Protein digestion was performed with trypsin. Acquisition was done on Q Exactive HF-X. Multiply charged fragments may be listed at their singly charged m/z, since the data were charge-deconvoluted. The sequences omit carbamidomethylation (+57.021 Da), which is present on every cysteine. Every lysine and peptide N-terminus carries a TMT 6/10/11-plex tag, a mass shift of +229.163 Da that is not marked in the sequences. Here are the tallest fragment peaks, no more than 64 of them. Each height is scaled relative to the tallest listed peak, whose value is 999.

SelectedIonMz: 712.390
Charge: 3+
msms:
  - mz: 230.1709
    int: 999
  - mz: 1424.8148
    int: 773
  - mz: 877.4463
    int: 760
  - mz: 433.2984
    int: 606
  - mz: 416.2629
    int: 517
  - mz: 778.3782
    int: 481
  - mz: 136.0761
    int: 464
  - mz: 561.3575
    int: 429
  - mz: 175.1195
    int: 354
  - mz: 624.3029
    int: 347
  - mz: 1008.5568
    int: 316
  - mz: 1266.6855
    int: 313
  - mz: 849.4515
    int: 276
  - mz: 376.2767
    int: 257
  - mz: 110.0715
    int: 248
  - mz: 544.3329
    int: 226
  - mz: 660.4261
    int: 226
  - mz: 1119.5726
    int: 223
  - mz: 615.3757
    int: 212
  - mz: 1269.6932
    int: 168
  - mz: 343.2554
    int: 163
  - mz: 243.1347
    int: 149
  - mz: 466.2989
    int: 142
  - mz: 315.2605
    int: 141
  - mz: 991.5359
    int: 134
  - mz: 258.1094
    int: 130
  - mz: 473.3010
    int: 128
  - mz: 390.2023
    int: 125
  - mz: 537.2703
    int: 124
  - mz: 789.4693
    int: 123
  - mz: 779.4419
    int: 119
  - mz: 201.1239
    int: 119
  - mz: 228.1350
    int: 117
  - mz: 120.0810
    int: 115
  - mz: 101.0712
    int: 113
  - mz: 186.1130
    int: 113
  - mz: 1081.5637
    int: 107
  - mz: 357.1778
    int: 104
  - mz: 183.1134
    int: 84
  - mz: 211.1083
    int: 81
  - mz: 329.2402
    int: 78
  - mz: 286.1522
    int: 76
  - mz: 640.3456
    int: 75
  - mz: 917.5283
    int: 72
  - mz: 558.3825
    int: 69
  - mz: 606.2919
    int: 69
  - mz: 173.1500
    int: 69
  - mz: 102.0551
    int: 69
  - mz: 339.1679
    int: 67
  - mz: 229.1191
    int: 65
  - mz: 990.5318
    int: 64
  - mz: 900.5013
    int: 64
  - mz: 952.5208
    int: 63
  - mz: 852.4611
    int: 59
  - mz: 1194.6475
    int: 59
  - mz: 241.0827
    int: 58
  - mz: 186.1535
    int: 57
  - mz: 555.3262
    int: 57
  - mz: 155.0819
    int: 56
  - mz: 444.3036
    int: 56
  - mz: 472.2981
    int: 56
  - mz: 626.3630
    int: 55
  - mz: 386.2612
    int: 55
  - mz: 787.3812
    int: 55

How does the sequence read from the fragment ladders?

A precursor at m/z 712.390 with charge 3+ means a neutral mass of 2134.148 Da.

From the C-terminus, the y series, with water plus one proton (19.018) as its origin:
y1 376.2767: +357.2589 = K(+229.16)
y2 433.2984: +57.0217 = G
y3 561.3575: +128.0591 = Q
y4 660.4261: +99.0686 = V
y5 789.4693: +129.0432 = E
y6 917.5283: +128.0590 = Q
Delta (MH+ - last y): 1217.63 = a stretch that the mass alone does not identify

b series, N-terminal residue first, counted from a proton (1.007):
b1 390.2023: +389.1950 = C(+57.02) with the terminal +229.16
b2 537.2703: +147.0680 = F
b3 624.3029: +87.0326 = S
b5 778.3782: +154.0753 = a mass that would fit G + P
b6 877.4463: +99.0681 = V
b7 990.5318: +113.0855 = L/I
b8 1119.5726: +129.0408 = E

The complement of y 917.5283 lies 99.06 from b 1119.5726: V

The steps fix CFS(154.0753 Da)VLEVQEVQGK, where a mass stands for residues that they leave open. L = Leu or Ile.

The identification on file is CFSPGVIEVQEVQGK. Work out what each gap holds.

154.0753 Da is PG, whose residues add up to 154.074.
The whole peptide comes to 2134.150 Da, against 2134.148 measured.

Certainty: firm
Ions assigned: 376.2767 (y1); 433.2984 (y2); 561.3575 (y3); 660.4261 (y4); 789.4693 (y5); 917.5283 (y6); 390.2023 (b1); 537.2703 (b2); 624.3029 (b3); 778.3782 (b5); 877.4463 (b6); 990.5318 (b7); 1119.5726 (b8); 544.3329 (y3-NH3); 900.5013 (y6-NH3); 606.2919 (b3-H2O); 849.4515 (a6); 339.1679 (int(EVQ-H2O)); 357.1778 (int(EVQ)); 101.0712 (Imm-Q); 102.0551 (Imm-E); 120.0810 (Imm-F); 230.1709 (intact tag)